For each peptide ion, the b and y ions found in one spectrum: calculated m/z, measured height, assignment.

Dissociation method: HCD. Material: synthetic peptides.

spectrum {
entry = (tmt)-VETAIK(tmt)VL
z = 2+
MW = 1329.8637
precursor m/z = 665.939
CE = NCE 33
m/z,int,Annotation
231.170,0.020,y2
329.239,0.400,b1
458.281,0.300,b2
550.858,0.740,b6++
559.329,0.130,b3
588.428,0.220,y3
600.392,1.000,b7++
630.366,0.200,b4
701.512,0.140,y4
743.450,0.190,b5
772.549,0.090,y5
873.597,0.190,y6
1002.640,0.260,y7
}

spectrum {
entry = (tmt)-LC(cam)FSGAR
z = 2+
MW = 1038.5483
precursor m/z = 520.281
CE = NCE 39
m/z,int,Annotation
175.119,1.000,y1
246.156,0.040,y2
303.178,0.090,y3
343.254,0.390,b1
390.210,0.130,y4
503.285,0.670,b2
537.278,0.170,y5
650.353,0.310,b3
697.309,0.510,y6
737.385,0.300,b4
794.407,0.740,b5
865.444,0.350,b6
}

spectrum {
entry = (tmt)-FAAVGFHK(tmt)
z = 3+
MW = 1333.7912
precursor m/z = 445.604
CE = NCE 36
m/z,int,Annotation
257.171,0.860,y2++
330.705,0.050,y3++
359.216,0.110,y4++
376.276,1.000,y1
377.239,0.120,b1
408.750,0.020,y5++
448.276,0.460,b2
480.269,0.020,b7++
513.335,0.480,y2
519.313,0.870,b3
618.381,0.290,b4
660.403,0.060,y3
675.403,0.640,b5
717.424,0.150,y4
816.493,0.020,y5
822.471,0.120,b6
}

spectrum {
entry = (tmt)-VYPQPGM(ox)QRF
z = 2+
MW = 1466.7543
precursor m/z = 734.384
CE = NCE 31
m/z,int,Annotation
166.086,0.020,y1
322.187,0.030,y2
329.239,0.950,b1
450.246,0.080,y3
488.737,0.030,y8++
492.302,1.000,b2
570.269,0.050,y9++
589.355,0.040,b3
651.845,0.120,b9++
654.303,0.020,y5
717.413,0.780,b4
751.356,0.170,y6
871.488,0.090,b6
879.414,0.020,y7
976.467,0.460,y8
1018.523,0.040,b7
1139.530,0.290,y9
1146.582,0.020,b8
}

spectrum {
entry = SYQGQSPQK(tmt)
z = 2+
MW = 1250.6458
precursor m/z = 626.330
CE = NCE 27
m/z,int,Annotation
251.103,0.140,b2
344.713,0.030,y4++
376.276,0.170,y1
379.161,0.150,b3
436.183,0.100,b4
501.283,0.120,y7++
504.334,0.060,y2
564.241,0.080,b5
601.387,1.000,y3
651.273,0.170,b6
688.419,0.540,y4
816.478,0.050,y5
873.499,0.230,y6
}